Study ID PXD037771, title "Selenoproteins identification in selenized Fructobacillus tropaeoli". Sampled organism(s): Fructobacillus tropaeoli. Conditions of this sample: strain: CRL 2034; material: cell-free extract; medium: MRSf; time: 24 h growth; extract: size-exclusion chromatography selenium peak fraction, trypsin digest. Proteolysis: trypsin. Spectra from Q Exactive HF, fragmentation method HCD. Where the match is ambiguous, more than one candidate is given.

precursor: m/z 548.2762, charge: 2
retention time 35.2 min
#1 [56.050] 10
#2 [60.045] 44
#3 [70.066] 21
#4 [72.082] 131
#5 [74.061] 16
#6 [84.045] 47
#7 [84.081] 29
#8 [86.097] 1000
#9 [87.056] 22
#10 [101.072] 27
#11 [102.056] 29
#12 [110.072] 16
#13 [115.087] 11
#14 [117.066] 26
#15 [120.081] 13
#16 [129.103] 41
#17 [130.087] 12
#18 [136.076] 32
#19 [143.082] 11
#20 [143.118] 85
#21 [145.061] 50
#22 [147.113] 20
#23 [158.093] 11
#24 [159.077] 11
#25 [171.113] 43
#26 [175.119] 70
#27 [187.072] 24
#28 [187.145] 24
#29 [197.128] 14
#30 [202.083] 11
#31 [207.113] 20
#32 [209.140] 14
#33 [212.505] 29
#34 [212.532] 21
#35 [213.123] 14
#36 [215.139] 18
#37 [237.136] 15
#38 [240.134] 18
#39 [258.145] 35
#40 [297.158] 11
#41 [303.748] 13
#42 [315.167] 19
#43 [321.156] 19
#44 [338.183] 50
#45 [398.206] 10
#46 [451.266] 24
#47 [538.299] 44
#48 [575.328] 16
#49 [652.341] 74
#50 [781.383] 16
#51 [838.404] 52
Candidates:
1) SIGGVSASFDR: 0.85
Modified residues: none
Formula: C46H74N14O17
Theoretical neutral mass: 1094.5356 Da
Mass error: +2.0 ppm
Labelled peaks:
  60.05 a1
  72.08 Imm-V
  86.10 Imm-L/I
  120.08 Imm-F
  143.12 internal IG-CO
  158.09 y1-NH3
  159.08 internal SA
  171.11 internal IG
  175.12 y1
  240.13 b3-H2O
  258.15 b3
  297.16 b4-H2O
  315.17 b4
  781.38 y7
  838.40 y8